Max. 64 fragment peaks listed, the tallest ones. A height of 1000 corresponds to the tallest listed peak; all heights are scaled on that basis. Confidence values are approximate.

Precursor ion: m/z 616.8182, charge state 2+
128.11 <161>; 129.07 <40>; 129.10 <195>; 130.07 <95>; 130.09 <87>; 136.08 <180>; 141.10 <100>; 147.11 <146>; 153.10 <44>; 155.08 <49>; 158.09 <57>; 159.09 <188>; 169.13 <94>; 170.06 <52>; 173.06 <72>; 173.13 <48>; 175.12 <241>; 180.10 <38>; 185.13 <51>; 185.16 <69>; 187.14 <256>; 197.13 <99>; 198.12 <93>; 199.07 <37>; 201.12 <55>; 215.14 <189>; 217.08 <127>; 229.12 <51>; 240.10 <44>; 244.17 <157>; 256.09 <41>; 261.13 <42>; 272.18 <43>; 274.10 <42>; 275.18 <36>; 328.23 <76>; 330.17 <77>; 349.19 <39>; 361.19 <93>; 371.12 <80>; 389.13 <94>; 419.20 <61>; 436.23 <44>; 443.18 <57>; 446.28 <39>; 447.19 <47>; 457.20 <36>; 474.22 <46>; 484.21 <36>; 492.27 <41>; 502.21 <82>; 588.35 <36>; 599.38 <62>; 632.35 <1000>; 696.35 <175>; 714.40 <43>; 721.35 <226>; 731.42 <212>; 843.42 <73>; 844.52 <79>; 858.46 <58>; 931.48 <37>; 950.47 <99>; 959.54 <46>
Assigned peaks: 158.09 is y(1)-NH3 | 173.06 is b(2) | 175.12 is y(1) | 256.09 is b(3)-H2O | 274.10 is b(3) | 330.17 is int TDL | 361.19 is int VFN | 371.12 is b(4)-H2O | 389.13 is b(4) | 419.20 is y(3)-NH3 | 436.23 is y(3) | 474.22 is a(5) | 502.21 is b(5) | 632.35 is y(5) | 714.40 is y(6)-NH3 | 731.42 is y(6) | 844.52 is y(7) | 959.54 is y(8)
Suggested sequence: GDTDLVPVFNR (confident, 99%)
Modifications: none
Monoisotopic mass: 1231.6197 Da
Matched intensity: 38%
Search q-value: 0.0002

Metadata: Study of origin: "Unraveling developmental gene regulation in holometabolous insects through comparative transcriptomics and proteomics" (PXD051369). Biological source: Bombyx mori. Conditions of this sample: material: whole animal; time: pupa, day 3 post-pupation; stage: pupa. The peptides result from digestion with trypsin. Instrument: Orbitrap Exploris 480; fragmentation: HCD.